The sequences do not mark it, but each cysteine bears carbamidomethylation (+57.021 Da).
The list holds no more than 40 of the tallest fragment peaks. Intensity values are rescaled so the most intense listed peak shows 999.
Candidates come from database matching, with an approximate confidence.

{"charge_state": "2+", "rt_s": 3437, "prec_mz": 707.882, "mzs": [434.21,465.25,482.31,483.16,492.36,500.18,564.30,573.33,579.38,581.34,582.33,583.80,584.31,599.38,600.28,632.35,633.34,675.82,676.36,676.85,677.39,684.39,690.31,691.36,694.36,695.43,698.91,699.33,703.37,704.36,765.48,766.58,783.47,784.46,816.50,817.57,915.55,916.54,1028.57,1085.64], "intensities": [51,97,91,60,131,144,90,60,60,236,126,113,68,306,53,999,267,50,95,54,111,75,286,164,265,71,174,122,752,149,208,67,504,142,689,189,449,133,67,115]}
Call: GGSQGLVLAPTASTR
Confidence: firm, 99%
Mods: none
Monoisotopic mass: 1413.7576 Da
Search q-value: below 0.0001
From protein: Uncharacterized protein (AB1Y20_003209, A0AB34JDS3)
Position in protein: 425-439
Neutral mass: 1413.749 Da
Order not fixed by the main ion series: G1-Q4, P10-T11, A12-R15
Peak labels: y4 = 434.21; b6-H2O = 482.31; b6 = 500.18; b7-H2O = 581.34; b7 = 599.38; b7 isotope = 600.28; y6 = 632.35; y6 isotope = 633.34; a8 = 684.39; b8-H2O = 694.36; precursor-H2O++ = 698.91; y7 = 703.37; y7 isotope = 704.36; b9-H2O = 765.48; b9-H2O isotope = 766.58; b9 = 783.47; b9 isotope = 784.46; y8 = 816.50; y8 isotope = 817.57; y9 = 915.55; y9 isotope = 916.54; y10 = 1028.57; y11 = 1085.64

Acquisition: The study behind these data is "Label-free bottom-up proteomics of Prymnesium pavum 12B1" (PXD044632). The sample comes from Prymnesium parvum. Sample conditions: strain: 12B1; material: lyophilized cell pellet; extract: tryptic peptides (urea/SDS lysate). Proteins were digested with trypsin. Peptides were fragmented with CID and the spectra were recorded on Orbitrap Fusion. Fragments were measured at unit resolution, so match them within 0.5 m/z.